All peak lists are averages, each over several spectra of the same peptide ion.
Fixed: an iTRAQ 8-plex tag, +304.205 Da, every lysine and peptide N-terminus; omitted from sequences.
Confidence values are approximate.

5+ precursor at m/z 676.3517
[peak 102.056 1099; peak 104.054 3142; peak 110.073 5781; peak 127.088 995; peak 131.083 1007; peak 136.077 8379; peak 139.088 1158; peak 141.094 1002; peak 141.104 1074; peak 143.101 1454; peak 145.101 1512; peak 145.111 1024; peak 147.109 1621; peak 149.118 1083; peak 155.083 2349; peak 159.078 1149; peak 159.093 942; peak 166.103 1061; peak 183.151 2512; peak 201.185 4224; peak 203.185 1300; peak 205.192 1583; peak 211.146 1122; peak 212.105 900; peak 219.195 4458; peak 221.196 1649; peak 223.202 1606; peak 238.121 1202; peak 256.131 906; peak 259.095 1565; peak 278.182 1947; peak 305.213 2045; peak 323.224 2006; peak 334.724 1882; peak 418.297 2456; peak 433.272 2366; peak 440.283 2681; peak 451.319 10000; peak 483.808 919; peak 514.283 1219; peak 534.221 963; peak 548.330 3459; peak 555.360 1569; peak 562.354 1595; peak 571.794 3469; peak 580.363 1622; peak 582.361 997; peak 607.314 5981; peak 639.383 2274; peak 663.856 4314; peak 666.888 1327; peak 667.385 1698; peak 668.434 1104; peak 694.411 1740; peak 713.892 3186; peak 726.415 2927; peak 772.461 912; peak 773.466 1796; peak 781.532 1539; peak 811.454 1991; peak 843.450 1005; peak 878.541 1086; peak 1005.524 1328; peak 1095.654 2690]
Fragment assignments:
  451.32 y_1
  582.36 y_2
  639.38 y_3
  726.42 y_4
  514.28 y_7(2+)
  418.30 b_1
  555.36 b_2
  278.18 b_2(2+)
  668.43 b_3
  334.72 b_3(2+)
  781.53 b_4
  483.81 b_6(2+)
  1095.65 b_7
  548.33 b_7(2+)
  843.45 b_13(2+)
  666.89 b_10-H2O(2+)
  667.39 b_10-NH3(2+)
  127.09 internal-PG-CO
  131.08 internal-GT-CO
  155.08 internal-PG
  159.08 internal-GT
  212.11 internal-GPG
  238.12 internal-PGT-H2O
  256.13 internal-PGT
  534.22 internal-PGTYD
  102.06 immonium E
  104.05 immonium M
  110.07 immonium H
  136.08 immonium Y
  305.21 tag ion
First choice: LHLIANEPGTYDGISASYSGPGFSGMK [high, 90%]
Calculated monoisotopic mass: 3376.7223 Da
Matched intensity: 50%
Order not shown by the fragments: A5-N6, P8-G13, I14-G20, P21-F23

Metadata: Source organism: Escherichia coli. Fragmentation type: HCD.